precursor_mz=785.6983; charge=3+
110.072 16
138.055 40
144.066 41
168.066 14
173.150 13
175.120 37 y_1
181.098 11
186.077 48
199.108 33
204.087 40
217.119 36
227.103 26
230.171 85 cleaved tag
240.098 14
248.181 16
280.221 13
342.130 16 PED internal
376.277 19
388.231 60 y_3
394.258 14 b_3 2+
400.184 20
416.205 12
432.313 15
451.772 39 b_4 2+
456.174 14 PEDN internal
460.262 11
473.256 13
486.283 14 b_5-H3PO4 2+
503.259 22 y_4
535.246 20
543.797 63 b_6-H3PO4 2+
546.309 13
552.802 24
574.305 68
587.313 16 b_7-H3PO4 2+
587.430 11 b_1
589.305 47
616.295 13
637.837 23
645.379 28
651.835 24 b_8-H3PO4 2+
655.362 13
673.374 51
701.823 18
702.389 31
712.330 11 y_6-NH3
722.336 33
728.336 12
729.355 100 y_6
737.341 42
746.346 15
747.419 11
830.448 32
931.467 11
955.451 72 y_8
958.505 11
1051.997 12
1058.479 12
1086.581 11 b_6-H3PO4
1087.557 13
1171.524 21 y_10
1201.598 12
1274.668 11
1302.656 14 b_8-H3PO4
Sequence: (tmt)-K(tmt)AEDS(ph)DSEPEPEDNVR (98%)
Modified residues: a TMT 6/10/11-plex tag on the N-terminus, a TMT 6/10/11-plex tag on K1 and phosphorylation on S5
Formula: C88[13C]8H154N23[15N]2O41P
Error: +2.1 ppm
Backbone bonds with an ion: 9 of 15
Protein match: 5'-3' exoribonuclease 2 (Xrn2, Q9DBR1)
Protein positions: 495-510
Neutral mass: 2354.073 Da
Residues the ladder does not order: A2-E3, S5-D6, S7-E8, P9-E10, P11-E12, N14-V15

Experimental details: Species sampled: Mus musculus. Recorded for this sample: strain: C57BL/6J; material: pancreatic islets.